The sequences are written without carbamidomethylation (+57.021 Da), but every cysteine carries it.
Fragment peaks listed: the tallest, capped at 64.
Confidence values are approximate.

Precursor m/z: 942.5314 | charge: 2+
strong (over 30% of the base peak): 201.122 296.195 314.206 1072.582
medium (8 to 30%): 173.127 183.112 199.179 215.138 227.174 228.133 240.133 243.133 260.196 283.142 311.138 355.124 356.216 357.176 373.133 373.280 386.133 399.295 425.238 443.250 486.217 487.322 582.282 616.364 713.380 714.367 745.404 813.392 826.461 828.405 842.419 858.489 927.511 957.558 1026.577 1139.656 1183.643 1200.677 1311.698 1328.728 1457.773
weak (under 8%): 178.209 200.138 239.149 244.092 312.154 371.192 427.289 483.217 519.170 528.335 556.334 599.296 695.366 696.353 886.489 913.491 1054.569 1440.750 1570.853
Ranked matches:
1. ISLLEQKDVIEENLLK - 99%
Modifications: none; Calculated mass: 1883.0615 Da; Backbone bonds with an ion: 13 of 15; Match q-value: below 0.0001; From protein: Uncharacterized protein (Fjoh_1125, A5FKW7); Species: Flavobacterium johnsoniae; Observed mass: 1883.048 Da; Order not shown by the fragments: I1-S2, L15-K16
Assignments:
ion	m/z
b3-H2O+	296.20
y9+	1072.58
b3+	314.21
b2+	201.12
y10+	1200.68
b9+	1026.58
y2+	260.20
LE internal	243.13
y11-NH3+	1311.70
y6+	745.40
y7+	858.49
b8+	927.51
y8+	957.56
y4+	487.32
LL-CO internal	199.18
y5+	616.36
y12+	1457.77
a2+	173.13
y11+	1328.73
LL internal	227.17
b10+	1139.66
SLLE internal	443.25
EEN-H2O internal	355.12
EEN internal	373.13
b2-H2O+	183.11
IEEN internal	486.22
LLE internal	356.22
NL internal	228.13
a4+	399.30
y3+	373.28
ENL internal	357.18
y10-NH3+	1183.64
LE-CO internal	215.14
EN internal	244.09
y12-NH3+	1440.75
b5+	556.33
NL-CO internal	200.14
b4+	427.29
LEQ internal	371.19
y9-H2O+	1054.57
a5+	528.34
y13+	1570.85

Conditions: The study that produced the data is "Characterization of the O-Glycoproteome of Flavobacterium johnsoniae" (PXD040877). The sample was prepared from Flavobacterium johnsoniae UW101. Sample details: strain: UW101; material: soluble fraction; extract: SDS-PAGE gel bands, trypsin digest. Peptides were generated by digestion with trypsin. Mass spectrometer: Orbitrap Fusion Lumos.